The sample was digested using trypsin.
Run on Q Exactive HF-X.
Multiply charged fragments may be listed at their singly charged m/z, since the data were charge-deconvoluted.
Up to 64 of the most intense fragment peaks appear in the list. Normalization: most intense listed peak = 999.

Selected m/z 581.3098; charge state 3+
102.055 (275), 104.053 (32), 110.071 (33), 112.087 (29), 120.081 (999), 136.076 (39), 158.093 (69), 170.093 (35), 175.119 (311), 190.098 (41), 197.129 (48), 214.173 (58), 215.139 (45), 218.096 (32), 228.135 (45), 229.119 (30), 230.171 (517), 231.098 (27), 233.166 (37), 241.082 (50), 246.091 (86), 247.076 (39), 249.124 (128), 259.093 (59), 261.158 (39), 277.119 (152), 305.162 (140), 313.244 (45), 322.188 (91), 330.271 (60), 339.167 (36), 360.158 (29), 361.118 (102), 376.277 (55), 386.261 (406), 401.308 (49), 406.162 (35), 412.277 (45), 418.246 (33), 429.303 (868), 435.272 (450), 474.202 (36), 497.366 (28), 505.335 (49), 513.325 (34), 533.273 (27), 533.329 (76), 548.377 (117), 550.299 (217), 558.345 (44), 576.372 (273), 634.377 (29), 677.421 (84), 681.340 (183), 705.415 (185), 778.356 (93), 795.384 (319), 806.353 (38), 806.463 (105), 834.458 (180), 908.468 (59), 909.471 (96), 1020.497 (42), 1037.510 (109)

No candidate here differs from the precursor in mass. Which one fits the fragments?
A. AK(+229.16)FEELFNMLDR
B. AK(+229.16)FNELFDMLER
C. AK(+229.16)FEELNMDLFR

Candidate C: AK(+229.16)FEELNMDLFR.

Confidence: almost certain
Assigned peaks: 102.055 -> imm E; 104.053 -> imm M; 112.087 -> imm R-NH3; 120.081 -> imm F; 158.093 -> y(1)-NH3; 175.119 -> y(1); 218.096 -> NM-CO internal; 228.135 -> LN internal; 229.119 -> DL internal; 230.171 -> cleaved tag; 231.098 -> EE-CO internal; 233.166 -> LF-CO internal; 241.082 -> EE-H2O internal; 246.091 -> NM internal; 247.076 -> MD internal; 249.124 -> FE-CO internal; 259.093 -> EE internal; 261.158 -> LF internal; 277.119 -> FE internal; 305.162 -> y(2)-NH3; 322.188 -> y(2); 360.158 -> MDL internal; 361.118 -> NMD internal; 401.308 -> a(2); 406.162 -> FEE internal; 412.277 -> b(2)-NH3; 418.246 -> y(3)-NH3; 429.303 -> b(2); 435.272 -> y(3); 474.202 -> LNMD internal; 505.335 -> K(+229.16)F internal; 533.273 -> y(4)-NH3; 548.377 -> a(3); 550.299 -> y(4); 576.372 -> b(3); 634.377 -> K(+229.16)FE internal; 677.421 -> a(4); 681.340 -> y(5); 705.415 -> b(4); 778.356 -> y(6)-NH3; 795.384 -> y(6); 806.463 -> a(5); 834.458 -> b(5); 908.468 -> y(7); 1037.510 -> y(8)